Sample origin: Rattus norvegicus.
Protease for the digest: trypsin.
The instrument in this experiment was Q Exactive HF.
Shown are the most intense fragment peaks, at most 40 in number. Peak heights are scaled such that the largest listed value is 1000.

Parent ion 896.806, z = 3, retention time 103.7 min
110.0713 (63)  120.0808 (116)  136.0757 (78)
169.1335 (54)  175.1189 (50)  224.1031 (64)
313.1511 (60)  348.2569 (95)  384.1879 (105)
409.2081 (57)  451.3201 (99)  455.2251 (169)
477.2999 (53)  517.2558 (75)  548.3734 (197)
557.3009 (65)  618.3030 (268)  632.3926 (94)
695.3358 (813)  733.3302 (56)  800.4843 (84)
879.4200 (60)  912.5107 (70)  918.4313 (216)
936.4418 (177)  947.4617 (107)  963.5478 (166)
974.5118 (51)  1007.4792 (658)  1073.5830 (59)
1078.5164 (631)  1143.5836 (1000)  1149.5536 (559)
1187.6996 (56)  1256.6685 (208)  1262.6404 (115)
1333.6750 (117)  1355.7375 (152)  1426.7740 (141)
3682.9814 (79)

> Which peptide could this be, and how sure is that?
(tmtpro)-N(deam)SGMPSGAAAIAVLPVTLDTPMNR 0.90

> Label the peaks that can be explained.
y1 at 175.1189, y4 at 517.2558, y5 at 618.3030, y6 at 733.3302, y8 at 947.4617, y10 at 1143.5836, y11 at 1256.6685, y12 at 1355.7375, y13 at 1426.7740, b4 at 695.3358, b6 at 879.4200, b7 at 936.4418, b8 at 1007.4792, b9 at 1078.5164, b10 at 1149.5536, b11 at 1262.6404, b12 at 1333.6750, b7-18 at 918.4313, internal-PSGA at 313.1511, internal-PSGAA at 384.1879, internal-PSGAAA at 455.2251

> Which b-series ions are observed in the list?
b4, b6, b7, b8, b9, b10, b11 and b12.

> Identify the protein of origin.
Dihydropteridine reductase (Qdpr, P11348), residues 165 to 188.

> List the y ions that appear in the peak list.
y1, y4, y5, y6, y8, y10, y11, y12 and y13.

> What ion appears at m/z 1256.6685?
Identity of m/z 1256.6685: y11 - the last 11 residues (LPVTLDTPMNR), charge 1+.